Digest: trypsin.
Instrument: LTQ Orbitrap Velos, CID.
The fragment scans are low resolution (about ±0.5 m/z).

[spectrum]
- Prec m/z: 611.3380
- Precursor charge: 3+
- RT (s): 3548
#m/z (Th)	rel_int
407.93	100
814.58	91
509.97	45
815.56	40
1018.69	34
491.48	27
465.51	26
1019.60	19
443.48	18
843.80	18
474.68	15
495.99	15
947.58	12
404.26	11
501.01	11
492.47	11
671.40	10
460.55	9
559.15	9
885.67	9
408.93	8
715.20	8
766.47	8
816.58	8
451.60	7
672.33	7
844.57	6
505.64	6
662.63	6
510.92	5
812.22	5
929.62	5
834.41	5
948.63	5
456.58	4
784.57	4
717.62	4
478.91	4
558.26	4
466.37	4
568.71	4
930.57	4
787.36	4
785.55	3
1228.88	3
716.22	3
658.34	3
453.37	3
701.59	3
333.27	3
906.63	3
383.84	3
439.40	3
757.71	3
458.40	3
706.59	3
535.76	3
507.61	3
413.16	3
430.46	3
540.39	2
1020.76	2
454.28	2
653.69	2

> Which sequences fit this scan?
IHFVLSSYAPIISAE(cam)K 85%

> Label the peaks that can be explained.
333.27 [y2], 404.26 [y3], 407.93 [y7++], 443.48 [y8++], 465.51 [b8-H2O++], 474.68 [b8++], 491.48 [y4], 492.47 [y4 isotope], 501.01 [b9-H2O++], 509.97 [b9++], 671.40 [b12++], 715.20 [b13++], 717.62 [y6], 784.57 [b7], 814.58 [y7], 815.56 [y7 isotope], 843.80 [b15++], 885.67 [y8], 929.62 [b8-H2O], 930.57 [b8-H2O isotope], 947.58 [b8], 948.63 [b8 isotope], 1018.69 [b9], 1019.60 [b9 isotope], 1228.88 [b11]